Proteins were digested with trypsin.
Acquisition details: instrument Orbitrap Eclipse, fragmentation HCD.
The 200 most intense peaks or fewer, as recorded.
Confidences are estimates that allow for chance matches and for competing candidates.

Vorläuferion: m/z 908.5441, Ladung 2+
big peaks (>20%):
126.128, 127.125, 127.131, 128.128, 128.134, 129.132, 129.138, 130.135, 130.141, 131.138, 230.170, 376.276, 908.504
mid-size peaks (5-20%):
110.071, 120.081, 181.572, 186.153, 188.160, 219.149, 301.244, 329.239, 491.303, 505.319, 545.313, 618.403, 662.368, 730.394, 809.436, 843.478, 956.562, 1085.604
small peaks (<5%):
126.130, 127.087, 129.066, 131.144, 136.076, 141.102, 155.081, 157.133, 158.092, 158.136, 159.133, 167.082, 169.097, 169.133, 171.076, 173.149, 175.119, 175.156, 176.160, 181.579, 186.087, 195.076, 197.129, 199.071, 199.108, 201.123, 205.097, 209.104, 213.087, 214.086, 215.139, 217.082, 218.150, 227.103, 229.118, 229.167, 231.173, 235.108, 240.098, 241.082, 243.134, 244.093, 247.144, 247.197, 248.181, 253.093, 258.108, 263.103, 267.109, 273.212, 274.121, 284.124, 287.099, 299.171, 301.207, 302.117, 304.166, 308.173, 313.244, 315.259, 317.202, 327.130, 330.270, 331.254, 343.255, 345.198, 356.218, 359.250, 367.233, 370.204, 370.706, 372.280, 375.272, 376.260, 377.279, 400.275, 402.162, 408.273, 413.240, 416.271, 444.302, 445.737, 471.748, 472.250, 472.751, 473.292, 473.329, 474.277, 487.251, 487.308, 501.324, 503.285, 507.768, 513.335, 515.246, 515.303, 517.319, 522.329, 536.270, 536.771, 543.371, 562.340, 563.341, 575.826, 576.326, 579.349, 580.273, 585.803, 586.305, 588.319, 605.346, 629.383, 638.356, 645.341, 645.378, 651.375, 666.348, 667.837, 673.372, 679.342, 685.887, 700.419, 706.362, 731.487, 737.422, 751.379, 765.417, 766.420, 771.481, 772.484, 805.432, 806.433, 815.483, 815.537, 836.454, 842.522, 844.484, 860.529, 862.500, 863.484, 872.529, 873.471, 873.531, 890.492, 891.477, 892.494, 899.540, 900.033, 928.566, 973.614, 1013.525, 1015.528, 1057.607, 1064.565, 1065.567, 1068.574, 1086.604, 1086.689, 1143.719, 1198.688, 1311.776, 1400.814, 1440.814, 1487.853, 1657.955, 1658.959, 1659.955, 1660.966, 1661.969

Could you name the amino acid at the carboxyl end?
Lysine (K).

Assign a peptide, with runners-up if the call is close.
[+229.1629]-VSEQGLIEILEK[+229.1629]
Confidence: 0.99

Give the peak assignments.
230.17 tag ion | 376.28 y1 | 126.13 reporter | 127.13 reporter | 130.14 reporter | 127.13 reporter | 128.13 reporter | 129.13 reporter | 131.14 reporter | 128.13 reporter | 130.14 reporter | 129.14 reporter | 1085.60 b8 | 843.48 b6 | 329.24 b1 | 730.39 b5 | 301.24 a1 | 956.56 b7 | 505.32 y2 | 545.31 b3 | 618.40 y3 | 731.49 y4 | 673.37 b4 | 1198.69 b9 | 815.48 a6 | 517.32 a3 | 416.27 b2 | 860.53 y5 | 1143.72 y8 | 973.61 y6 | 645.38 a4 | 1487.85 y11 | 231.17 tag ion M+1 | 377.28 y1 M+1 | 359.25 y1-NH3 | 356.22 int(LIE) | 1057.61 a8 | 1440.81 b11 | 1086.60 b8 M+1 | 1311.78 b10 | 842.52 y5-H2O | 402.16 int(SEQG) | 1086.69 y7 | 413.24 int(GLIE) | 299.17 int(QGL) | 126.13 reporter | 928.57 a7 | 131.14 reporter | 1068.57 b8-NH3 | 487.31 y6++ | 844.48 b6 M+1 | 1400.81 y10 | 899.54 prec-H2O++

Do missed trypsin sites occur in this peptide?
No, none.

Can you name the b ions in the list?
b1, b2, b3, b4, b5, b6, b7, b8, b9, b10 and b11.

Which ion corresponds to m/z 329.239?
The annotation at m/z 329.239 is b1, which stands for the first residue (V), charge 1+.

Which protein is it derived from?
Programmed cell death protein 5 (Pdcd5, P56812), residues 87 to 98.